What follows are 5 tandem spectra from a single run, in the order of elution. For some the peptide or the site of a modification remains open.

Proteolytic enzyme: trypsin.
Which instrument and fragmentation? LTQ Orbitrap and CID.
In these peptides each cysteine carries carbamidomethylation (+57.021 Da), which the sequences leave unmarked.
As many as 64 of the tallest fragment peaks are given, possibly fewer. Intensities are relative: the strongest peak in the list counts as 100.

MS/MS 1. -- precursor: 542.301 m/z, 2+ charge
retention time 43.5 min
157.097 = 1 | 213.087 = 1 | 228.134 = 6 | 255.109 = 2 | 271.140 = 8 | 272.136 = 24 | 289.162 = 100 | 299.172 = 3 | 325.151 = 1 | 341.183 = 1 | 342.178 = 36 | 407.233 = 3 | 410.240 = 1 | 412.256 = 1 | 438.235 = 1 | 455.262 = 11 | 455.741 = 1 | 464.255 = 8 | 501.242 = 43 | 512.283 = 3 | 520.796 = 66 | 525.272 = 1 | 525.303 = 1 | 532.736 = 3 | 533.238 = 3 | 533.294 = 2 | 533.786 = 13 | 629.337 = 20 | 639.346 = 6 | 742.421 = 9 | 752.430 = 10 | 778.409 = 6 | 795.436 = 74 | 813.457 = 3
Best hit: [+43.0058]-LNALKPDNR
Estimated confidence: 90%
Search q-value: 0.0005 | Order not fixed by the main ion series: P6-D7, N8-R9
Peak labels:
289.162,y2
501.242,y4
629.337,y5
742.421,y6
813.457,y7
407.233,y7²⁺
464.255,y8²⁺
157.097,b1
271.140,b2
342.178,b3
455.262,b4
795.436,b7
272.136,y2-NH3
455.741,y8-NH3²⁺
325.151,b3-NH3
438.235,b4-NH3
778.409,b7-NH3
533.294,precursor-H2O²⁺
533.786,precursor-NH3²⁺
213.087,int. PD
299.172,int. NAL
341.183,int. KPD

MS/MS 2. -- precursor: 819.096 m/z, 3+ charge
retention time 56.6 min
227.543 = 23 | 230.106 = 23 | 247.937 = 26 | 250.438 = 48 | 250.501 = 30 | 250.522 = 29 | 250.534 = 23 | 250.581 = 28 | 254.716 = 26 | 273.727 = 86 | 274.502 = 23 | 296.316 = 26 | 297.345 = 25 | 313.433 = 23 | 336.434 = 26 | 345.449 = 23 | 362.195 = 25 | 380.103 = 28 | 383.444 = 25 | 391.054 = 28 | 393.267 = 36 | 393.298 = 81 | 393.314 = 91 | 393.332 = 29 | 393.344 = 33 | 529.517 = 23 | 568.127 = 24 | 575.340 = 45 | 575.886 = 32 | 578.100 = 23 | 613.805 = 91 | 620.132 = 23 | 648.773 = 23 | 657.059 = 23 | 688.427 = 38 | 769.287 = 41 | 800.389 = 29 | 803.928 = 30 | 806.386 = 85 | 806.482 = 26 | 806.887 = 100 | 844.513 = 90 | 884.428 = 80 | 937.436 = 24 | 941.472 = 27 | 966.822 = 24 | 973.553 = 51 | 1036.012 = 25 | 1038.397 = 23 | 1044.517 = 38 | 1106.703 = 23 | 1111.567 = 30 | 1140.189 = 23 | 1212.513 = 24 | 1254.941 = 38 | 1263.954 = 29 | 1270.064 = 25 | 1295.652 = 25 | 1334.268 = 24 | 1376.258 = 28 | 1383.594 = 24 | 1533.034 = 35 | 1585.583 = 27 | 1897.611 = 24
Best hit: [+43.0058]-VLLGEEEEQRQQEGVIVELSK
Estimated confidence: 30%
Peak labels:
575.340,y5
688.427,y6
844.513,y8
973.553,y9
613.805,b10²⁺
806.386,b13²⁺
884.428,b15²⁺
1111.567,b19²⁺
806.887,b13²⁺+i

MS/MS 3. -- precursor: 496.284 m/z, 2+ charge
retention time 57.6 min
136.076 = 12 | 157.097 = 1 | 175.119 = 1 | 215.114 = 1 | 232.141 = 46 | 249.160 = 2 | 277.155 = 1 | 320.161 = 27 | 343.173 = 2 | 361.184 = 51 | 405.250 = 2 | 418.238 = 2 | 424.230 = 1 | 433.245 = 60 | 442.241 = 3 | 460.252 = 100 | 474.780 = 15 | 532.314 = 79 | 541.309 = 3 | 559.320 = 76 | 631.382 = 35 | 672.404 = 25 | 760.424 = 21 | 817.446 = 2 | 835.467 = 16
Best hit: not identified

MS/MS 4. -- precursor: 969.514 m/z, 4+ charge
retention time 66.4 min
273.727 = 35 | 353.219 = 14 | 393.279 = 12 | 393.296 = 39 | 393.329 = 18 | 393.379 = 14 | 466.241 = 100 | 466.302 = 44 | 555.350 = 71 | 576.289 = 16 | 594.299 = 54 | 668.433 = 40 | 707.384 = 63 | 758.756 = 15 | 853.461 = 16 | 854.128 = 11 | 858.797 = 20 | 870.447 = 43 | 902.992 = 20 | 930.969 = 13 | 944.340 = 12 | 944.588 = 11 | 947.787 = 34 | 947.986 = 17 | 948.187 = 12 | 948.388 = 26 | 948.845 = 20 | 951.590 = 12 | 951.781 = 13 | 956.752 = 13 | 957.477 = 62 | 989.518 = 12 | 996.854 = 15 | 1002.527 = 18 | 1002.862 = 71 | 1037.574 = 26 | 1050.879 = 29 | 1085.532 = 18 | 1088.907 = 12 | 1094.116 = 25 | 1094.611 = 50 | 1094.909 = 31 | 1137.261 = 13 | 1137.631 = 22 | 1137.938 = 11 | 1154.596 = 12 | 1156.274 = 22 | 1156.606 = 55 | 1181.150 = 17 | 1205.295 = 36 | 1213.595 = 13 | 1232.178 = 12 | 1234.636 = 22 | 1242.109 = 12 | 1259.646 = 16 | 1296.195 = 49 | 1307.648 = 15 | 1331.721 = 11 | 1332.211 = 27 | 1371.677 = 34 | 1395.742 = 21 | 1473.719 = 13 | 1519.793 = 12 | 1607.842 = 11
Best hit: [+43.0058]-LITLAIPVNKPGRFESFFLSSTEAQQSYLQGFSR
Estimated confidence: 30%
Peak labels:
466.241,y4
594.299,y5
707.384,y6
870.447,y7
957.477,y8
1085.532,y9
1213.595,y10
555.350,b5
668.433,b6
1037.574,b18²⁺
1094.116,b19²⁺
1137.631,b20²⁺
758.756,b20³⁺
1181.150,b21²⁺
1296.195,b23²⁺
1331.721,b24²⁺
1395.742,b25²⁺
1002.527,b27³⁺
1137.261,b30³⁺
1156.274,b31³⁺
1205.295,b32³⁺
576.289,y5-H2O
353.219,b3-H2O
466.302,b4-H2O
1094.611,b19²⁺+i
1156.606,b31³⁺+i

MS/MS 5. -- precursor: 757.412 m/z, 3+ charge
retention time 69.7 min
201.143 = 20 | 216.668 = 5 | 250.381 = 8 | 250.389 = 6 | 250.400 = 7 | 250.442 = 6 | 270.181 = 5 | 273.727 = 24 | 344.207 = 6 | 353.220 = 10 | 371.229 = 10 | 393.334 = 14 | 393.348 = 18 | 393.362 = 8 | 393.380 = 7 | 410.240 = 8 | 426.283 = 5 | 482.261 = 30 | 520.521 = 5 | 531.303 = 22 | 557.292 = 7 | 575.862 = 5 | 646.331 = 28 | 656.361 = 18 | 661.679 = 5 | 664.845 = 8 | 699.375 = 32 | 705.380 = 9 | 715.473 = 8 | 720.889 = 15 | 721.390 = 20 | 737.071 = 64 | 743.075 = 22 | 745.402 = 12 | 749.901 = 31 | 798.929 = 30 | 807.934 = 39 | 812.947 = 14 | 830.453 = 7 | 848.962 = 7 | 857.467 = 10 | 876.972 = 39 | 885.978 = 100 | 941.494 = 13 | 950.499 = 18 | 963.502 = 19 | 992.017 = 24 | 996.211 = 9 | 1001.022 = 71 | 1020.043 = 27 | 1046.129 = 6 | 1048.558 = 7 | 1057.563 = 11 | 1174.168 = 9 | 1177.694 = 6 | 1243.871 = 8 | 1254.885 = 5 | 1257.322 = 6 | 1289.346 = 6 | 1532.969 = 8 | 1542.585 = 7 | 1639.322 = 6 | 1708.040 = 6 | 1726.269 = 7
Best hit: [+43.0058]-LITEGVDTLEGLALDWIGRR
Estimated confidence: 40%
Peak labels:
344.207,y5²⁺
807.934,y14²⁺
857.467,y15²⁺
885.978,y16²⁺
950.499,y17²⁺
1001.022,y18²⁺
1057.563,y19²⁺
705.380,y19³⁺
270.181,b2
371.229,b3
557.292,b5
656.361,b6
1048.558,b19²⁺
798.929,y14-H2O²⁺
848.962,y15-NH3²⁺
876.972,y16-H2O²⁺
941.494,y17-H2O²⁺
992.017,y18-H2O²⁺
353.220,b3-H2O
482.261,b4-H2O